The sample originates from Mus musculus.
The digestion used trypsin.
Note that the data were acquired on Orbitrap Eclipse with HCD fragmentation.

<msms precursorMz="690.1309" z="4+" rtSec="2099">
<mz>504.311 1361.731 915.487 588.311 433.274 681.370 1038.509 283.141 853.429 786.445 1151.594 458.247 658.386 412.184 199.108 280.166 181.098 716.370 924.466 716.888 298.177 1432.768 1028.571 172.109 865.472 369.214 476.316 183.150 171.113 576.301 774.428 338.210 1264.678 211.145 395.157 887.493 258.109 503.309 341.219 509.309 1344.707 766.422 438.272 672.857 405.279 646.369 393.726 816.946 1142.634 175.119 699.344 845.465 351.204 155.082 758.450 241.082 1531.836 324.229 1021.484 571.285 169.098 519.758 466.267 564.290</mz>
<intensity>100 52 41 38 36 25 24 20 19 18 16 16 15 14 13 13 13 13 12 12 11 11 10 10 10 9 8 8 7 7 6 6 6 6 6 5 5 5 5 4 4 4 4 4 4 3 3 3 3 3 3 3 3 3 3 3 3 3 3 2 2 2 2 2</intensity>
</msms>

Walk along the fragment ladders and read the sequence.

Charge 4+ and m/z 690.1309 put the neutral mass of the precursor at 2756.494 Da.

Start at 19.018 (water plus a proton) and follow the y series from the C-terminus:
y1 175.119: +156.101 = R
y? 588.311: +413.192 = a stretch that the mass alone does not identify
y? 716.370: +128.059 = Q
y? 853.429: +137.059 = H
y? 924.466: +71.037 = A
y? 1038.509: +114.043 = N
y? 1151.594: +113.085 = L/I
y? 1264.678: +113.084 = L/I
y? 1361.731: +97.053 = P
y? 1432.768: +71.037 = A
y? 1531.836: +99.068 = V
The whole peptide (MH+) lies 1225.67 above the last y ion, matching a stretch that the mass alone does not identify

The b ladder begins at 1.007 (a proton) and is read from the N-terminus:
b1 433.274: +432.267 = Q with the terminal +304.21
b2 504.311: +71.037 = A
b4 658.386: +154.075 = possibly G + P
b5 786.445: +128.059 = Q
b6 915.487: +129.042 = E
b7 1028.571: +113.084 = L/I

b 1028.571 plus y 1531.836 differs from the neutral mass plus two protons by 198.10 = possibly P + T

Result: [TMTpro]-QA(154.075 Da)QEL(198.10 Da)VAPLLNAHQ(413.192 Da)R, incomplete where a mass is shown. Any L could be I.

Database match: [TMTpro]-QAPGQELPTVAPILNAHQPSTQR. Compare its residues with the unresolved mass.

154.075 = PG (calculated 154.074)
198.10 = PT (calculated 198.100)
413.192 = PSTQ (calculated 413.191)
Whole peptide: calculated 2756.489 Da, measured 2756.494.

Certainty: 0.99
Fragment assignments: 155.082: PG internal, 169.098: AP internal, 171.113: VA internal, 175.119: y(1), 181.098: PT-H2O internal, 183.150: LP-CO internal, 199.108: PT internal, 211.145: LP internal, 258.109: QE internal, 280.166: PTV-H2O internal, 283.141: PGQ internal, 298.177: PTV internal, 324.229: PIL internal, 341.219: ILN internal, 369.214: PTVA internal, 405.279: a(1), 412.184: PGQE internal, 433.274: b(1), 438.272: PILN internal, 466.267: PTVAP internal, 476.316: a(2), 504.311: b(2), 509.309: PILNA internal, 519.758: y(9) 2+, 571.285: y(5)-NH3, 576.301: y(10) 2+, 588.311: y(5), 646.369: PILNAH internal, 658.386: b(4), 672.857: y(12)-NH3 2+, 681.370: y(12) 2+, 699.344: y(6)-NH3, 716.370: y(6), 716.888: y(13) 2+, 758.450: a(5), 766.422: y(14) 2+, 786.445: b(5), 816.946: y(15) 2+, 853.429: y(7), 865.472: y(16) 2+, 887.493: a(6), 915.487: b(6), 924.466: y(8), 1021.484: y(9)-NH3, 1028.571: b(7), 1038.509: y(9), 1151.594: y(10), 1264.678: y(11), 1344.707: y(12)-NH3, 1361.731: y(12), 1432.768: y(13), 1531.836: y(14)